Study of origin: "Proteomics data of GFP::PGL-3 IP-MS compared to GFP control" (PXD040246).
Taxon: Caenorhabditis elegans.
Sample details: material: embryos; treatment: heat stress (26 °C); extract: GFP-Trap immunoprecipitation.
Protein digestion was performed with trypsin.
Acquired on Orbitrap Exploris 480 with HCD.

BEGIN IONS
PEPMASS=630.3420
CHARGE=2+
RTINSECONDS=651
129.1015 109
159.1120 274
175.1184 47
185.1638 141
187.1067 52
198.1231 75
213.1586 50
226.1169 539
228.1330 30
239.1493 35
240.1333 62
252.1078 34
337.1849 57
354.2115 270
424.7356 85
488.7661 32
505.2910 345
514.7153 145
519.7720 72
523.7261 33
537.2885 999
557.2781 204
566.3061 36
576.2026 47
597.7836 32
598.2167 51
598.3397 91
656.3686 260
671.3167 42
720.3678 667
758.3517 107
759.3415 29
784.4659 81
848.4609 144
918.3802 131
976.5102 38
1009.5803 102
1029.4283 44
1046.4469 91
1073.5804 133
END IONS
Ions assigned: 159.11: a2, 175.12: y1, 187.11: b2, 198.12: PQ-CO internal, 226.12: PQ internal, 354.21: PQK internal, 424.74: y7 2+, 488.77: y8 2+, 505.29: y9-CH4SO 2+, 537.29: y9 2+, 598.34: parent-CH4SO 2+, 656.37: y6-CH4SO, 720.37: y6, 784.47: y7-CH4SO, 848.46: y7, 976.51: y8, 1009.58: y9-CH4SO, 1073.58: y9
Likeliest peptide: SVPQKPVTTM[Oxidation]R
Certainty: almost certain, 99%
Alternatives: none found
Modifications: oxidation on M10 | Share of listed intensity explained: 73% | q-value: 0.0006 | Precursor neutral mass: 1258.669 Da | Residues the ladder does not order: S1-V2, P6-M10